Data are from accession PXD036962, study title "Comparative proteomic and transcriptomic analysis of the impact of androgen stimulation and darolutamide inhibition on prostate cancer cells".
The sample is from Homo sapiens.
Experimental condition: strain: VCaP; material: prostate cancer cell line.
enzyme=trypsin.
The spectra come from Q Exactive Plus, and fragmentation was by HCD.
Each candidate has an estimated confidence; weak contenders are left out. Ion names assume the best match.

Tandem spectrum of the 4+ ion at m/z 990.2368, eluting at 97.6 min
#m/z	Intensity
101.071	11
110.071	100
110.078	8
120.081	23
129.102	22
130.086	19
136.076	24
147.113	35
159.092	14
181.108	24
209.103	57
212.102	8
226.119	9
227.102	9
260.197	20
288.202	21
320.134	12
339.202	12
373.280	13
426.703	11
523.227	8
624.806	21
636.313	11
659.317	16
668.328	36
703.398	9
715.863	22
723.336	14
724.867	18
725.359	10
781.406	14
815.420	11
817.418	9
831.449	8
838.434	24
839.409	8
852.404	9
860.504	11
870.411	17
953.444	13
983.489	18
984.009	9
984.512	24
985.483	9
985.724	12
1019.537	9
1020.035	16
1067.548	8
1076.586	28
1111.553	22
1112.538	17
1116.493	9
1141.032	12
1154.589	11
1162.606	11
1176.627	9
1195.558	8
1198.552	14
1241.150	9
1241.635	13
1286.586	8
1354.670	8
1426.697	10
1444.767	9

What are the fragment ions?
147.113 is y1 | 260.197 is y2 | 373.280 is y3 | 860.504 is y8 | 209.103 is b2 | 523.227 is b5 | 636.313 is b6 | 723.336 is b7 | 870.411 is b8 | 983.489 is b9 | 1111.553 is b10 | 624.806 is b11²⁺ | 668.328 is b12²⁺ | 724.867 is b13²⁺ | 781.406 is b14²⁺ | 838.434 is b15²⁺ | 953.444 is b25³⁺ | 129.102 is y1-H2O | 130.086 is y1-NH3 | 320.134 is b3-H2O | 852.404 is b8-H2O | 426.703 is b8-H2O²⁺ | 659.317 is b12-H2O²⁺ | 715.863 is b13-H2O²⁺ | 181.108 is a2 | 985.724 is precursor-H2O⁴⁺ | 212.102 is int NP | 227.102 is int PE | 101.071 is Q immonium | 110.071 is H immonium | 120.081 is F immonium | 136.076 is Y immonium

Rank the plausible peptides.
HAEGQLSFIQHSLINPEIFCFADYPCHTVATDILK
Match confidence: very high, 99%
Other possibilities: none found

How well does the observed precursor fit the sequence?
Theoretical m/z 990.2380; mass error -1.2 ppm.

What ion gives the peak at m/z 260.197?
At m/z 260.197 the ion is y2, which denotes the last 2 residues (LK), charge 1+.